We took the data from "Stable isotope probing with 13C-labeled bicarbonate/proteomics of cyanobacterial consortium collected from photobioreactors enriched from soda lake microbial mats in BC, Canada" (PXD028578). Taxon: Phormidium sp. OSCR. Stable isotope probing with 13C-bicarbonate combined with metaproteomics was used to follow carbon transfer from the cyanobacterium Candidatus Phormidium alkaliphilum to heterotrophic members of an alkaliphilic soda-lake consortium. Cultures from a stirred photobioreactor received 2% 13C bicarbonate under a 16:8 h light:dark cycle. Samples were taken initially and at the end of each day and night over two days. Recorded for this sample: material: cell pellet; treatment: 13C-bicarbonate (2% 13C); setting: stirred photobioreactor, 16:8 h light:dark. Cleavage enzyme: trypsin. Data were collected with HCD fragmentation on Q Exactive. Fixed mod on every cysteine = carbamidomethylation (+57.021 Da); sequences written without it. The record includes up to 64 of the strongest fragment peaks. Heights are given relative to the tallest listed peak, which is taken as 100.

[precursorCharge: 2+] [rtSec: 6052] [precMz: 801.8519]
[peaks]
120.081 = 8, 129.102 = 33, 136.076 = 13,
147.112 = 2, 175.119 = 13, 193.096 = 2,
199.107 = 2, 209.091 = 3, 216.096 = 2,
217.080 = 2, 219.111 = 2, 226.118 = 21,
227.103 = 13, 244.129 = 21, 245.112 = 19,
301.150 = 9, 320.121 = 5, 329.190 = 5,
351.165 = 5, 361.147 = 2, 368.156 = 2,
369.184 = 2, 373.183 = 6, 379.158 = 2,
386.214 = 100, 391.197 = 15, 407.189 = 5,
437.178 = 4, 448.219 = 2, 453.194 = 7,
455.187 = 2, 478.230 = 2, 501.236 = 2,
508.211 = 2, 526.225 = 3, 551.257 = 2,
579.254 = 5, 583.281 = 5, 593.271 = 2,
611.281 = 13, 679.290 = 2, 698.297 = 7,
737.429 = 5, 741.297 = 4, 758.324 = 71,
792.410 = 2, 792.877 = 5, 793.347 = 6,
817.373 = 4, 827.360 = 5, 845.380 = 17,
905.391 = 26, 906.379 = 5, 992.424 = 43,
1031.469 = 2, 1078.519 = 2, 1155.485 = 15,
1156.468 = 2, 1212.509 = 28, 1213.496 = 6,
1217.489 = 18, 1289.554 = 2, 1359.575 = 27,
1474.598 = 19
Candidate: KDFGYSFPCDGPGR (almost certain, 99%)
Modified residues: only the fixed ones; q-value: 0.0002; From protein: Photosystem I P700 chlorophyll a apoprotein A2 (psaB, A0A1U7J0P1); Residues: 559-572; Precursor neutral mass: 1601.689 Da; Order not shown by the fragments: P8-C9, P12-G13
Ions assigned:
- 120.081: immonium F
- 136.076: immonium Y
- 175.119: y1
- 226.118: b2-18
- 227.103: b2-17
- 244.129: b2
- 320.121: int. DFG
- 329.190: y3
- 369.184: y4-17
- 373.183: b3-18
- 386.214: y4
- 391.197: b3
- 448.219: b4
- 501.236: y5
- 593.271: b5-18
- 611.281: b5
- 741.297: y7-17
- 758.324: y7
- 845.380: b7
- 905.391: y8
- 992.424: y9
- 1155.485: y10
- 1212.509: y11
- 1217.489: b10
- 1359.575: y12
- 1474.598: y13